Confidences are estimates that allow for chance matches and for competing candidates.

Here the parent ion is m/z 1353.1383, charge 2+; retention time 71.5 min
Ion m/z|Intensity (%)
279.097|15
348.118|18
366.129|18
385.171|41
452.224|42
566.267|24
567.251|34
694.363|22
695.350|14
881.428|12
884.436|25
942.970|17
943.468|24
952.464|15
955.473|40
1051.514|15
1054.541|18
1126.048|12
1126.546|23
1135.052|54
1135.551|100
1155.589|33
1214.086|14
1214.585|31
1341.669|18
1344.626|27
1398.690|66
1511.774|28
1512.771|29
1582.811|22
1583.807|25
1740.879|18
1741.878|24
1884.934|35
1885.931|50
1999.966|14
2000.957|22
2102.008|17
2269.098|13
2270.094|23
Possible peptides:
  YDSAPATDGSGTALGWTVAW(kyn)KNNYR - 0.90
Mods: oxidation to kynurenine on W20
Molecular formula: C119H173N33O40
Monoisotopic mass: 2704.2518 Da
Backbone bonds with an ion: 17 of 24
From protein: Streptavidin (P22629)
Location: 84-108
Neutral mass: 2704.262 Da
Fragment matches: 279.097 b2+, 348.118 b3-H2O+, 366.129 b3+, 385.171 PATD internal, 452.224 y3+, 566.267 y4+, 694.363 y5+, 884.436 y6+, 942.970 y17++, 943.468 y17++ iso1, 955.473 y7+, 1054.541 y8+, 1126.048 y21-H2O++, 1126.546 y21-NH3++, 1135.052 y21++, 1135.551 y21++ iso1, 1155.589 y9+, 1214.086 y23++, 1214.585 y23++ iso1, 1341.669 y10+, 1344.626 precursor-NH3++, 1398.690 y11+, 1511.774 y12+, 1512.771 y12+ iso1, 1582.811 y13+, 1583.807 y13+ iso1, 1740.879 y15+, 1741.878 y15+ iso1, 1884.934 y17+, 1885.931 y17+ iso1, 1999.966 y18+, 2000.957 y18+ iso1, 2269.098 y21+, 2270.094 y21+ iso1

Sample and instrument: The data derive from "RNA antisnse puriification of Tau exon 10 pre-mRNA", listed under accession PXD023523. The sample under study is from Homo sapiens. Sample details: strain: SH-SY5Y; material: cells; genotype: stably expressing Tau minigene; treatment: GAPDH mRNA probe pull-down (control); extract: RNA antisense purification after UV crosslinking. Enzyme: trypsin. Peptides were fragmented with HCD and the spectra were recorded on Q Exactive HF.